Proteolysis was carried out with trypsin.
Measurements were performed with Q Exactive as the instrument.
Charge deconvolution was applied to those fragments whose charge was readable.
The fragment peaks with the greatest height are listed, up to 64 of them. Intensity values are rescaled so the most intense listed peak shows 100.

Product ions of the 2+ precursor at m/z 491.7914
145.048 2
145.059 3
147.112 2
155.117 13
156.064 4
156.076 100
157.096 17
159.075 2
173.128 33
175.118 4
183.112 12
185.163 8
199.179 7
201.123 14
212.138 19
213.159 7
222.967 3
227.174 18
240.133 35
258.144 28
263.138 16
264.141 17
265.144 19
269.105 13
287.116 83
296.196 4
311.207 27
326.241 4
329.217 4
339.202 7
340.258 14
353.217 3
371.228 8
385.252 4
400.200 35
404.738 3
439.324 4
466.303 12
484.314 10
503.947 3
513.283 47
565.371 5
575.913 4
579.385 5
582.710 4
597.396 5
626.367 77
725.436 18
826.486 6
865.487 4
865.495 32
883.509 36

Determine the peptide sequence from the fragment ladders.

Converting the precursor at m/z 491.7914 (2+) to neutral mass gives 981.568 Da.

y series | from C-terminus | start H2O + H+ (19.018):
y1 156.076: +137.058 = H
y2 287.116: +131.040 = M
y3 400.200: +113.084 = L/I
y4 513.283: +113.083 = L/I
y5 626.367: +113.084 = L/I
y6 725.436: +99.069 = V
y7 826.486: +101.050 = T
y8 883.509: +57.023 = G
From: last y ion; to: whole peptide (MH+); difference: 99.07 = V

b ladder, read from the N-terminal end, beginning with a proton (1.007):
b? 157.096: +156.089 = tentatively R, or G + V, order unknown
b? 258.144: +101.048 = T

The match is VGTVLLIMH (calculated mass 981.568 Da). The ladders do not distinguish L from I.

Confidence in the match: very strong
Ion assignments: 156.08 y1, 157.10 b2, 159.08 int(GT), 173.13 int(TV-CO), 183.11 int(TV-H2O), 185.16 int(VL-CO), 199.18 int(LL-CO), 201.12 int(TV), 213.16 int(VL), 227.17 int(LL), 240.13 b3-H2O, 258.14 b3, 269.11 y2-H2O, 287.12 y2, 326.24 int(VLL), 339.20 b4-H2O, 340.26 int(LLI), 371.23 int(GTVL), 400.20 y3, 404.74 y7-H2O++, 439.32 int(VLLI), 513.28 y4, 565.37 b6-H2O, 626.37 y5, 725.44 y6, 826.49 y7, 865.50 y8-H2O, 883.51 y8